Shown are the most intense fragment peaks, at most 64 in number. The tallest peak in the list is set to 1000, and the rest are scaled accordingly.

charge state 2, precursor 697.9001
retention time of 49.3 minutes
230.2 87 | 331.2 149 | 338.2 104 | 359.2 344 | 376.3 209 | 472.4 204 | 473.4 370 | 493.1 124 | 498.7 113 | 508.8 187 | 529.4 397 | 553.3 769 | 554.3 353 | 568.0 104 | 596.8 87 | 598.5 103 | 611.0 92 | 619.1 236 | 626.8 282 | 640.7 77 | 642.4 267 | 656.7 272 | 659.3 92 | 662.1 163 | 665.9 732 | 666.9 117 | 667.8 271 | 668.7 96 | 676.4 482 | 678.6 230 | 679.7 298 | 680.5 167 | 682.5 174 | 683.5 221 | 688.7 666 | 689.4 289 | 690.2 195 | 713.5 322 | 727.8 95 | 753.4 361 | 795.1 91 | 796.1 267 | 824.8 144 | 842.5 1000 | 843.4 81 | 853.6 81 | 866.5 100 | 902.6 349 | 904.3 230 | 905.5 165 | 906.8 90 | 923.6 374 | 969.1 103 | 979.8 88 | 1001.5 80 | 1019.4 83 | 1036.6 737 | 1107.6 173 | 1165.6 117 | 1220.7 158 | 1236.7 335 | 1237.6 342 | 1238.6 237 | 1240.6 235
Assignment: (tmt)-ELGLAEHQLR [almost certain]
Modified residues: a TMT 6/10/11-plex tag on the N-terminus; Elemental formula: C58[13C]4H104N17[15N]O18; Precursor error: -1.7 ppm; Intensity explained: 42%; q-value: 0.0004; Neutral mass: 1393.786 Da; Stretches of unproven order: H7-Q8
Fragment ions:
- a1+, 331.2
- b1+, 359.2
- b2+, 472.4
- b3+, 529.4
- y4+, 553.3
- y4+ isotope, 554.3
- b9++, 611.0
- b4+, 642.4
- precursor-H2O++, 688.7
- b5+, 713.5
- y6+, 753.4
- b6+, 842.5
- b6+ isotope, 843.4
- y7+, 866.5
- y8+, 923.6
- y9+, 1036.6
- b8+, 1107.6
- b9+, 1220.7

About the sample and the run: The origin of the sample is Homo sapiens. The sample: fraction: 17. The protease here was trypsin. Spectra were acquired by CID fragmentation; the instrument was Orbitrap Fusion Lumos. Fragment tolerance: 0.5 m/z.